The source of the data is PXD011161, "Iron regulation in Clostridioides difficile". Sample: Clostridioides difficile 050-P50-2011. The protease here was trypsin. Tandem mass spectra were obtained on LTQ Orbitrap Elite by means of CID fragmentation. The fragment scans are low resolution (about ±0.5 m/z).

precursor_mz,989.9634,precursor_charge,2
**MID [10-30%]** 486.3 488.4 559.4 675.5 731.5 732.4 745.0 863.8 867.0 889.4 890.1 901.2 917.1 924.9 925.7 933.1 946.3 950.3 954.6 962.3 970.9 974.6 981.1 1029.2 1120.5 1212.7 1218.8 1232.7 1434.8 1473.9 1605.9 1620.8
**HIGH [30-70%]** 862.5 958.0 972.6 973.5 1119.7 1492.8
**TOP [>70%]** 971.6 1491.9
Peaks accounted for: [(559.4, "y5"), (731.5, "y7"), (862.5, "y8"), (1119.7, "y10"), (1232.7, "y11"), (1434.8, "y13"), (1491.9, "y14"), (933.1, "y17++"), (1620.8, "b15"), (971.6, "b9-H2O"), (488.4, "b4 or y4"), (1473.9, "y14-H2O or b14-H2O"), (981.1, "precursor-H2O++"), (732.4, "y7 13C"), (972.6, "b9-H2O 13C"), (1492.8, "y14 13C")]
Proposed peptide: NM[+15.9949]LLGSDLEQMGDAELAR [confident]
Formula: C80H135N23O31S2 | Monoisotopic mass: 1977.9136 Da | Error: -0.7 ppm | Backbone bonds with an ion: 9 of 17 | Residues the ladder does not order: M2-L4, S6-D7, E9-Q10, G12-D13, A14-E15, L16-R18